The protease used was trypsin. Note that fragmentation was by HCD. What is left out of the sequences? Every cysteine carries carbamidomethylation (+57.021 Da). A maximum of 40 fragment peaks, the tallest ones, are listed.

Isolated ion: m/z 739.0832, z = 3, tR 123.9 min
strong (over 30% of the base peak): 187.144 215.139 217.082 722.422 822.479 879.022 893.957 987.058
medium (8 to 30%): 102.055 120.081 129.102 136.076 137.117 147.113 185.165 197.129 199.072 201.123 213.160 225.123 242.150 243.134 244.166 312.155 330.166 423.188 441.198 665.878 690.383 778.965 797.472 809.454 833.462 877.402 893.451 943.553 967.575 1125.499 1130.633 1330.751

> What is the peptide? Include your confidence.
#1 ELSELSLLSLYGIHKQKEK | 0.99

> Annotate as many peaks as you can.
102.055 (a1), 129.102 (y1-H2O), 136.076 (Imm-Y), 147.113 (y1), 199.072 (int SE-H2O), 201.123 (int LS), 215.139 (a2), 217.082 (int SE), 225.123 (b2-H2O), 243.134 (b2), 312.155 (b3-H2O), 330.166 (b3), 441.198 (b4-H2O), 665.878 (y11^2), 722.422 (y12^2), 778.965 (y13^2), 797.472 (y6), 822.479 (y14^2), 833.462 (b15-H2O^2), 879.022 (y15^2), 943.553 (y16^2), 967.575 (y8), 987.058 (y17^2), 1130.633 (y9), 1330.751 (y11)

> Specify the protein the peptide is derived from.
Prostatic acid phosphatase (ACP3, P15309), residues 237 to 255.